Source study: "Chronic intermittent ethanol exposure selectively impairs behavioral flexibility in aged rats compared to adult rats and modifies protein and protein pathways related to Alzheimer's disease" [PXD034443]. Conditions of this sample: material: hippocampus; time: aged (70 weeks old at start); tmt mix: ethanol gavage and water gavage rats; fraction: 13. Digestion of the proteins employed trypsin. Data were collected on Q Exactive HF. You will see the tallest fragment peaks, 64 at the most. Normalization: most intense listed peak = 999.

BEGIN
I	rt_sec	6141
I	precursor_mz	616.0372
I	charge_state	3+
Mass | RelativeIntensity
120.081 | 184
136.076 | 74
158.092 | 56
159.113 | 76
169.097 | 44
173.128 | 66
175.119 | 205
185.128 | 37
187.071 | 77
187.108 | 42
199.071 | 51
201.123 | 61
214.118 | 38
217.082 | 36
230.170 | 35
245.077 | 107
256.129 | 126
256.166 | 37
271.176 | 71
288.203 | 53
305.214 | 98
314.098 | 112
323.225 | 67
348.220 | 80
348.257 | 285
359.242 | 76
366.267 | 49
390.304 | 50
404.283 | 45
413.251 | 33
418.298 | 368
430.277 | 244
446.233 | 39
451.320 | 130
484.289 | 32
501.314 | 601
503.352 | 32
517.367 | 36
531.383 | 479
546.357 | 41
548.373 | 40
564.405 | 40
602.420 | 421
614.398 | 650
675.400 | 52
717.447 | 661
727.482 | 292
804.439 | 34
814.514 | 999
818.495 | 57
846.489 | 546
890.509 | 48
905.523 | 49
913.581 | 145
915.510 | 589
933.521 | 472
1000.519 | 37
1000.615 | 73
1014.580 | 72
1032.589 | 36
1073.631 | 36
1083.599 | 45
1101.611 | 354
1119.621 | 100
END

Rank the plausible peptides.
[TMTpro]-LIADESVSLLAAALR
Estimated confidence: firm, 99%
Also possible: none in contention

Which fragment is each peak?
y8+: 814.514
b4+: 717.447
y6+: 614.398
y5+: 501.314
b6-H2O+: 915.510
b5+: 846.489
b2+: 531.383
b6+: 933.521
b3+: 602.420
b1+: 418.298
b8-H2O+: 1101.611
y7+: 727.482
y4+: 430.277
y1+: 175.119
y9+: 913.581
int(DE): 245.077
b8+: 1119.621
tag ion: 305.214
int(AD): 187.071
y3+: 359.242
int(SV-CO): 159.113
y10+: 1000.615
b7-H2O+: 1014.580
y2-NH3+: 271.176
int(SL-CO): 173.128
int(SL): 201.123
a5+: 818.495
y1-NH3+: 158.092
y2+: 288.203
int(ES-H2O): 199.071
a1+: 390.304
a6+: 905.523
int(SV-H2O): 169.097
int(SV): 187.108
int(AAA): 214.118
int(IA): 185.128
int(LAA): 256.166
b7+: 1032.589
int(ES): 217.082
y4-NH3+: 413.251
y5-NH3+: 484.289

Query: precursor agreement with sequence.
Calculated m/z 616.0371 implies an error of +0.1 ppm.

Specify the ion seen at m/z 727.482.
The signal at m/z 727.482 is annotated y7+: the last 7 residues (LLAAALR), charge 1+.